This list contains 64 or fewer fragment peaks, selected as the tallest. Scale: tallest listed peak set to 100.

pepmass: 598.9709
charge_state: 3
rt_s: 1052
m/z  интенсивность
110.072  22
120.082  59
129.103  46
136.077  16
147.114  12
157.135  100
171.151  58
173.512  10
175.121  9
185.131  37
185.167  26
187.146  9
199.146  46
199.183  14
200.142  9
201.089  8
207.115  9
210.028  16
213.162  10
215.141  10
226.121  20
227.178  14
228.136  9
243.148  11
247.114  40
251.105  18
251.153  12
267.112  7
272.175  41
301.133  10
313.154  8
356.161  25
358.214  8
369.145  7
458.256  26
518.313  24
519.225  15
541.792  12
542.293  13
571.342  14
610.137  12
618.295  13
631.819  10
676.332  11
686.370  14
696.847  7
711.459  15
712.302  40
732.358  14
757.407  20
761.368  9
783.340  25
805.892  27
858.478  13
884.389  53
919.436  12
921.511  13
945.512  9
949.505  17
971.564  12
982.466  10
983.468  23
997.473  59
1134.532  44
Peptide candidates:
  ALFSNKPTNGFVYHEA [90%]
Elemental formula: C83H119N21O24 | Cleavages seen: 7 of 15 | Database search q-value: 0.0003 | Species: Saccharomyces cerevisiae | Specificity: one end was not made by the enzyme | Stretches of unproven order: A1-L2, S4-N5, P7-F11, H14-A16
Annotation:
ion	m/z
imm(H)	110.072
imm(F)	120.082
imm(Y)	136.077
a2	157.135
b2	185.131
y2-H2O	201.089
int. PTN	313.154
y3	356.161
y4	519.225
y5	618.295
y11++	631.819
y13++	732.358
y14++	805.892
y10	1134.532

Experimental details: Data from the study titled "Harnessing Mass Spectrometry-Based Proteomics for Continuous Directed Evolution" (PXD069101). Sample from Saccharomyces cerevisiae. Conditions of this sample: method: nano C18 LC, Orbitrap Fusion DDA, label-free. The peptides come from proteins digested with trypsin. Fragmentation was carried out by HCD.